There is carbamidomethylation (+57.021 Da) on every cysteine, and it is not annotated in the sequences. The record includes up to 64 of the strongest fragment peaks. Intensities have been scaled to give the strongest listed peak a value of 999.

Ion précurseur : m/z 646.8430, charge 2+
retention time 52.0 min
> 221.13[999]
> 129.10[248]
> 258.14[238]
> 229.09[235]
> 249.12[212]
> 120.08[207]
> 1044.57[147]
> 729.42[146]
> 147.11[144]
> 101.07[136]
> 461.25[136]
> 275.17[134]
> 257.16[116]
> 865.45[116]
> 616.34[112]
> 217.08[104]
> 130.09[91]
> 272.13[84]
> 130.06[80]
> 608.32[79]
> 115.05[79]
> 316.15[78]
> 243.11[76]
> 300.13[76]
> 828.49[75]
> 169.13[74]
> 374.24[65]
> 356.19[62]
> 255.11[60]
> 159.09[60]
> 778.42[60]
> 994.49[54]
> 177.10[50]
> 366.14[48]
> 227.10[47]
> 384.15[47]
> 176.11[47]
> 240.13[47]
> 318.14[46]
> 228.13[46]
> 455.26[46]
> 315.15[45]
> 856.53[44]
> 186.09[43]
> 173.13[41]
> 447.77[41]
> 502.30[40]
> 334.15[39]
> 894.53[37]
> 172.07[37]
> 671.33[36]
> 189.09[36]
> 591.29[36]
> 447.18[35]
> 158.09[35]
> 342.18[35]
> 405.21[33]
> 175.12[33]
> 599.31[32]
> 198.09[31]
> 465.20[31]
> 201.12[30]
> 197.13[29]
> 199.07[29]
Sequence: TFSEVLNQVQK, secure
Monoisotopic mass: 1291.6772 Da
Share of listed intensity explained: 65%
Bond coverage: 8 of 10
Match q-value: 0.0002
Neutral mass: 1291.671 Da
Residues whose order the peaks leave open: T1-F2, S3-E4
Assigned peaks:
* 221.13 = a2+
* 129.10 = y1-H2O+
* 258.14 = y2-NH3+
* 249.12 = b2+
* 120.08 = F immonium
* 1044.57 = y9+
* 729.42 = y6+
* 147.11 = y1+
* 101.07 = Q immonium
* 275.17 = y2+
* 257.16 = y2-H2O+
* 616.34 = y5+
* 217.08 = internal SE
* 130.09 = y1-NH3+
* 316.15 = internal SEV
* 243.11 = internal NQ
* 828.49 = y7+
* 374.24 = y3+
* 356.19 = internal LNQ
* 318.14 = b3-H2O+
* 228.13 = internal LN
* 455.26 = internal VLNQ
* 502.30 = y4+
* 189.09 = internal SE-CO
* 447.18 = b4-H2O+
* 342.18 = internal NQV
* 599.31 = y5-NH3+
* 465.20 = b4+
* 199.07 = internal SE-H2O

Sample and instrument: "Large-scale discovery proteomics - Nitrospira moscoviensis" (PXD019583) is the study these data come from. Origin (species): Nitrospira moscoviensis. Sample conditions: run type: fraction series; strain: M-1; genome: NZ_CP011801.1; material: cells; medium: NOB mineral salts medium with nitrite; setting: membrane bioreactor, steady state; extract: soluble protein fraction, high pH reversed-phase fractionated; fraction: high pH fraction 5. Enzyme: trypsin. Data acquired on Q Exactive.